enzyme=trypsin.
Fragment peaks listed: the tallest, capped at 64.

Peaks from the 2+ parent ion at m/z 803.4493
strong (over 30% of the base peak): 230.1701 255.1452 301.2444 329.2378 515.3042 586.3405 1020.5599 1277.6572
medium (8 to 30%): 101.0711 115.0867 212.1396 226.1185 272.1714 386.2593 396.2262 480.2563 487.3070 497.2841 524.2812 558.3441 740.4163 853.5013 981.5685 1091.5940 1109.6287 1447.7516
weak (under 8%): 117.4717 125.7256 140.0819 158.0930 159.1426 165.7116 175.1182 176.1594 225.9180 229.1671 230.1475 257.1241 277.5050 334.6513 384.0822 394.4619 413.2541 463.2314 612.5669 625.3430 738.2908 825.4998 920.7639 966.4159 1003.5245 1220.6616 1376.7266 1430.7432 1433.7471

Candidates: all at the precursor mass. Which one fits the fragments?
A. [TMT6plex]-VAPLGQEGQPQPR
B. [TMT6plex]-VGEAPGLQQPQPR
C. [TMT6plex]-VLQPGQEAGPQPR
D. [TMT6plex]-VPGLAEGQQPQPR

Answer: B, [TMT6plex]-VGEAPGLQQPQPR.

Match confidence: almost certain, 99%
Ion assignments: y1 175.1182, y2 272.1714, y4 497.2841, y5 625.3430, y9 1020.5599, y10 1091.5940, y11 1220.6616, y12 1277.6572, b1 329.2378, b2 386.2593, b3 515.3042, b4 586.3405, b6 740.4163, b7 853.5013, b8 981.5685, b9 1109.6287, y1-NH3 158.0930, y2-NH3 255.1452, y4-NH3 480.2563, y9-NH3 1003.5245, a1 301.2444, a3 487.3070, a4 558.3441, a7 825.4998, int(QP) 226.1185, int(QQ) 257.1241, int(PGLQ) 396.2262, int(PGLQQ) 524.2812, imm Q 101.0711, cleaved tag 230.1701